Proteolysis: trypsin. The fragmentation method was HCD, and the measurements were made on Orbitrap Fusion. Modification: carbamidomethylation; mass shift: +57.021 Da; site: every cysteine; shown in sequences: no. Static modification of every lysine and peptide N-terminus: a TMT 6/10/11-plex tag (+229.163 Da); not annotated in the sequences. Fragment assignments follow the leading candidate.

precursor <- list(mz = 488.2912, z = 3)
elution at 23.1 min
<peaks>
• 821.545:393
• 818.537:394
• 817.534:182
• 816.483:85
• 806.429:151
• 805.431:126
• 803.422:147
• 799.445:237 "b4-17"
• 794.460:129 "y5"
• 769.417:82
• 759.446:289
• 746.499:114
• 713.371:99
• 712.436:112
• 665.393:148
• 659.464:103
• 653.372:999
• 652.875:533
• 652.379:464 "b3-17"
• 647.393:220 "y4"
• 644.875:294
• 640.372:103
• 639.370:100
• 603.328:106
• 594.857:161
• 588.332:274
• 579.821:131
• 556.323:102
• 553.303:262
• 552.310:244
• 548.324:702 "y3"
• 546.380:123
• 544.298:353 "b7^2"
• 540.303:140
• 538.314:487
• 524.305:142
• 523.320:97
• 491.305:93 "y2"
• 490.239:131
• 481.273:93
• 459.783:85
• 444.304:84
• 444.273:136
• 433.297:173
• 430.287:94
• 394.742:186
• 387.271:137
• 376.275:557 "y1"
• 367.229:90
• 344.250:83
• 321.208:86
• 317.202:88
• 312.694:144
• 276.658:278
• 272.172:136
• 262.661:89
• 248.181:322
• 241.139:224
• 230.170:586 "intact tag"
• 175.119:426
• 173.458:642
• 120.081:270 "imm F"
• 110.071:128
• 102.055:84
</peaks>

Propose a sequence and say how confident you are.
RPWFVGDK
Chance of being right: 99%

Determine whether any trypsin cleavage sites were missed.
There are none.